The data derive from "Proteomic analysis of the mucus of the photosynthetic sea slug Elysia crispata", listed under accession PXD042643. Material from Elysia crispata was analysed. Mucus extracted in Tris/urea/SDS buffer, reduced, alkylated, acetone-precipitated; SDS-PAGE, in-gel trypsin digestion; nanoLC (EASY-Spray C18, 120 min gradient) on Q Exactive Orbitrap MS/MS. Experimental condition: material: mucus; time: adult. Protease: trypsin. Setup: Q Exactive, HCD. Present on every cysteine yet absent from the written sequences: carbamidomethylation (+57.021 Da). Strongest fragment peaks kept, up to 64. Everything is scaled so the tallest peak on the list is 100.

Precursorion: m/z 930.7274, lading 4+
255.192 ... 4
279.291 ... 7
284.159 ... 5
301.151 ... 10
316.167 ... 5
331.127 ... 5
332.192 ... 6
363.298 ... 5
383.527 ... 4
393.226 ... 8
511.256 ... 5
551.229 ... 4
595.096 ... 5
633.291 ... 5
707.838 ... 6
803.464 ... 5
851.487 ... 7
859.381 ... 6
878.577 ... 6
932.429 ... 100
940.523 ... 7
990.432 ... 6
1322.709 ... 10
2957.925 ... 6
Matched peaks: y3 at 332.19, y8-H2O 2+ at 393.23, y8 at 803.46, y9 at 940.52, y13 at 1322.71
Peptide candidates:
1. LGVSNEQVSNVIIWGNHSSTQFPDVAHASVTIQGK [60%]